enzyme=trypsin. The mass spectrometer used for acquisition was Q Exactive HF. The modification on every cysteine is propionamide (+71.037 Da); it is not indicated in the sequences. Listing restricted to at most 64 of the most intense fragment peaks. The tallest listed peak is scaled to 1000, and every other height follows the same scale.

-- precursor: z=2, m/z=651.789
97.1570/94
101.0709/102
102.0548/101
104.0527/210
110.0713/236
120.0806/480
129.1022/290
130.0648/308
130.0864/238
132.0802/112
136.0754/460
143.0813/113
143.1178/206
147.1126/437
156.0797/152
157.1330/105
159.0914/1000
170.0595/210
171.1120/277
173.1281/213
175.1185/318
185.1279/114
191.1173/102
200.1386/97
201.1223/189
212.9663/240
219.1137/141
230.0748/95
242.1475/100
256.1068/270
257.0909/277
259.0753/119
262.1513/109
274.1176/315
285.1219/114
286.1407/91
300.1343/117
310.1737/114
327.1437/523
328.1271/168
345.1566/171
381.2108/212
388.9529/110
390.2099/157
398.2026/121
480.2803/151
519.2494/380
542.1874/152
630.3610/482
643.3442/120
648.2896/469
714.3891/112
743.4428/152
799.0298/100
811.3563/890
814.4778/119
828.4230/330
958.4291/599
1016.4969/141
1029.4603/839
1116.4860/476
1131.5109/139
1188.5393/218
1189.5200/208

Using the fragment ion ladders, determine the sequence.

The uncharged mass of the precursor at m/z 651.789 (2+) is 1301.563 Da.

y series (read from the C-terminus; start 19.018, water plus a proton):
y1 175.1185: +156.1007 = R
y2 262.1513: +87.0328 = S
y3 390.2099: +128.0586 = Q
y4 519.2494: +129.0395 = E
y5 648.2896: +129.0402 = E
y6 811.3563: +163.0667 = Y
y7 958.4291: +147.0728 = F
y8 1029.4603: +71.0312 = A
y9 1116.4860: +87.0257 = S
Spacing between the final y ion and MH+: 186.08 = W

From a start of one proton (1.007), the b ions read from the N-terminal end:
b2 274.1176: +273.1103 = a gap (could be C(+71.04) + V, or S + W, in either order)
b3 345.1566: +71.0390 = A

Record: peptide WSAFYEEQSR, matched; mass 1301.568 Da, calculated.

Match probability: 0.99
Fragment annotation: y1 = 175.12, y2 = 262.15, y3 = 390.21, y4 = 519.25, y5 = 648.29, y6 = 811.36, y7 = 958.43, y8 = 1029.46, y9 = 1116.49, b2 = 274.12, b3 = 345.16, b2-H2O = 256.11, b3-H2O = 327.14, internal AF-CO = 191.12, internal AF = 219.11, imm Q = 101.07, imm E = 102.05, imm F = 120.08, imm Y = 136.08, imm W = 159.09
Probably mixed in: IGDGMNAYVAYK, 2+, precursor 651.31. Ions: y1 = 147.11, b2 = 171.11, b3 = 286.14, y2 = 310.17, y3 = 381.21, y4 = 480.28, y5 = 643.34, y7 = 828.42, y10 = 1131.51, y11 = 1188.54